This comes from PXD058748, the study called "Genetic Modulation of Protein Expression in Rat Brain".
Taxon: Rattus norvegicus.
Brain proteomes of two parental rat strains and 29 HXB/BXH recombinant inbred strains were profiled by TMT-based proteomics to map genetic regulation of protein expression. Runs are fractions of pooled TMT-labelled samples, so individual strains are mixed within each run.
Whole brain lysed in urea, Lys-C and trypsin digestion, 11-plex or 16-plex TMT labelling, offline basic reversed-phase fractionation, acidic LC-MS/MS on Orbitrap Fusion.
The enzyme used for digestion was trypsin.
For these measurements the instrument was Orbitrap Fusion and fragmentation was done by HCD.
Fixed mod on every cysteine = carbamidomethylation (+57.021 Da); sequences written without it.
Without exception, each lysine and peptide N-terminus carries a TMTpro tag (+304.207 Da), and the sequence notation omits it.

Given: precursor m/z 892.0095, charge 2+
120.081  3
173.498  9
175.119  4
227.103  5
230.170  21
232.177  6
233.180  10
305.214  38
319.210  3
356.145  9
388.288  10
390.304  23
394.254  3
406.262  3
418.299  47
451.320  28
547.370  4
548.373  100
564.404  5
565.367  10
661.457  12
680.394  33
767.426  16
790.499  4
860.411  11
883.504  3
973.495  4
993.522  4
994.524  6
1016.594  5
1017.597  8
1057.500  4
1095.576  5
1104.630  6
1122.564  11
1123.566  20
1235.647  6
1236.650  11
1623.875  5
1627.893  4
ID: IFDSPEELPK, confident
Modified residues: only the fixed ones | Molecular formula: C70[13C]14H133N13[15N]4O24 | Precursor mass error: -0.9 ppm | Share of listed intensity explained: 69% | Bond coverage: 8 of 9 | Protein: Nucleoporin 214 (Nup214, D4ACK1) | Location: 27-36 | Taxon: Rattus norvegicus | Observed mass: 1782.004 Da
Labelled peaks:
y1	451.32
y2	548.37
y3	661.46
y4	790.50
y6	1016.59
b1	418.30
b2	565.37
b3	680.39
b4	767.43
b6	993.52
b7	1122.56
b8	1235.65
a1	390.30
parent-NH3++	883.50
int. PE	227.10
int. PEE	356.15
imm F	120.08
intact tag	305.21